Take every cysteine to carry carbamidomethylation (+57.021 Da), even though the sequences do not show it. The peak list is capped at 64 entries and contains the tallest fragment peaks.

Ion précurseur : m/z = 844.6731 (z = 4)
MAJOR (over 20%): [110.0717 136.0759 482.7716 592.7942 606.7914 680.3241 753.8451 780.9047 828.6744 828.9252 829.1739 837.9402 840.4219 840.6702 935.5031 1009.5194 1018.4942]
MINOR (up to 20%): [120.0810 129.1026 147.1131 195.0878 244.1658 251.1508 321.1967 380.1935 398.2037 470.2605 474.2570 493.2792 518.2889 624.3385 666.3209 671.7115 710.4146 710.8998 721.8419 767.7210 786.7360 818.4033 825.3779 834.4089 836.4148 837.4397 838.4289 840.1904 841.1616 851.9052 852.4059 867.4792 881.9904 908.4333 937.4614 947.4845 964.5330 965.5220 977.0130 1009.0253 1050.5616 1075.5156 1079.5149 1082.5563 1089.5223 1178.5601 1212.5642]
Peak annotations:
m/z 321.1967: y5(2+)
m/z 867.4792: y7 +PE
m/z 964.5330: y8 +P
m/z 482.7716: y8(2+)
m/z 518.2889: y9(2+) +A
m/z 780.9047: y14(2+)
m/z 837.4397: y15(2+) +L
m/z 935.5031: y17(2+) +PV
m/z 1009.0253: y18(2+) +M[+15.9949]
m/z 1082.5563: y19(2+) +F
m/z 767.7210: y20(3+) +H
m/z 786.7360: y21(3+) +G
m/z 1018.4942: b8
m/z 1075.5156: b9 +G
m/z 1212.5642: b10 +H
m/z 606.7914: b10(2+)
m/z 680.3241: b11(2+) +F
m/z 753.8451: b12(2+) +M[+15.9949]
m/z 851.9052: b14(2+) +PV
m/z 908.4333: b15(2+) +L
m/z 1089.5223: b19(2+)
m/z 474.2570: y8-17(2+)
m/z 828.9252: y15-17(2+)
m/z 1050.5616: y19-64(2+)
m/z 828.6744: parent-64(4+)
m/z 840.4219: parent-17(4+)
m/z 195.0878: GH internal
m/z 110.0717: imm(H)
m/z 120.0810: imm(F)
m/z 136.0759: imm(Y)
m/z 837.9402: y15(2+) isotope
m/z 840.6702: parent-17(4+) isotope
m/z 852.4059: b14(2+) isotope
m/z 1009.5194: y18(2+) isotope
Best match: YQRVELNDGHFM[+15.9949]PVLGFGTYAPPEVPRNR (strong, 90%)
Mods: oxidation on M12; Formula: C152H227N43O43S; Error: +0.4 ppm; Bond coverage: 12 of 28; From protein: Aldo-keto reductase family 1 member C4 (AKR1C4, P17516); Order taken from the database: Y1-D8, P13-V14, G16-T19, P23-E24, V25-R29

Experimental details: The sample is from Homo sapiens. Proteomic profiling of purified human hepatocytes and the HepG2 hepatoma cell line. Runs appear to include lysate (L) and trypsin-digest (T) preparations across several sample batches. Experimental condition: method: Q Exactive, LC-MS/MS. Digestion: trypsin. The peptide ions were fragmented by HCD.